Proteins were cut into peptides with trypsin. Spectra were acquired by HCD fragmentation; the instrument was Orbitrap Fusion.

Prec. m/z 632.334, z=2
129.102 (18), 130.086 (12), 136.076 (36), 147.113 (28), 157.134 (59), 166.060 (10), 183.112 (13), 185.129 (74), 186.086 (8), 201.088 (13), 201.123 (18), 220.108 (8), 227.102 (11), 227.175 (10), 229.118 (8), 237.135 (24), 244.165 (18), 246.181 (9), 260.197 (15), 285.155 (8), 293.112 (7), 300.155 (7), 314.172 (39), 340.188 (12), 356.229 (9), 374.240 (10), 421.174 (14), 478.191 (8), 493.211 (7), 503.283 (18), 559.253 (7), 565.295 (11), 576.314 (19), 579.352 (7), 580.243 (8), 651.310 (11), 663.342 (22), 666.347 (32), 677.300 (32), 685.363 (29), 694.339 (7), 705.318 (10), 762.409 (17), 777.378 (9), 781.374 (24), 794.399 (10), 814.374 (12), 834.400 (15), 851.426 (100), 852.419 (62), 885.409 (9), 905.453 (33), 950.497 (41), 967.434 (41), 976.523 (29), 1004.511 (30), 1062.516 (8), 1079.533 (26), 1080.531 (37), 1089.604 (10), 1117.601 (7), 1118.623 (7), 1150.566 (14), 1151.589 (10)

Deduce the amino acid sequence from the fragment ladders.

Since the precursor at m/z 632.334 has charge 2+, its neutral mass is 1262.653 Da.

The y series is read from the C-terminus and starts from water plus a proton (19.018):
y1 147.113: +128.095 = K
y2 246.181: +99.068 = V
y3 374.240: +128.059 = Q
y4 503.283: +129.043 = E
y5 666.347: +163.064 = Y
y6 794.399: +128.052 = Q
y7 851.426: +57.027 = G
y8 950.497: +99.071 = V
y9 1079.533: +129.036 = E
y10 1150.566: +71.033 = A
Last y -> MH+ (whole peptide): 113.09 = L/I

b series | from N-terminus | start H+ (1.007):
b2 185.129: +184.122 = a gap consistent with A + L/I
b3 314.172: +129.043 = E

Calculated mass 1262.651 Da; matched peptide LAEVGQYEQVK. Caveat: nothing in these steps tells L from I.

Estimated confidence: 0.99
Fragment ions:
- y1-H2O, 129.102
- y1-NH3, 130.086
- imm Y, 136.076
- y1, 147.113
- a2, 157.134
- b2, 185.129
- int(GQ), 186.086
- int(AE), 201.088
- int(EV-CO), 201.123
- int(EV), 229.118
- y2, 246.181
- int(VGQ), 285.155
- int(YE), 293.112
- int(AEV), 300.155
- b3, 314.172
- y3-H2O, 356.229
- y3, 374.240
- int(QYE), 421.174
- int(GQYE), 478.191
- y4, 503.283
- y5, 666.347
- y6-NH3, 777.378
- y6, 794.399
- y7-NH3, 834.400
- y7, 851.426
- y8, 950.497
- y9-NH3, 1062.516
- y9, 1079.533
- y10, 1150.566
Another precursor seems to contribute: RTIAQDYGVLK [z=2] - y2 260.197, y5 579.352, b6 685.363, b8 905.453, b9 1004.511, b10 1117.601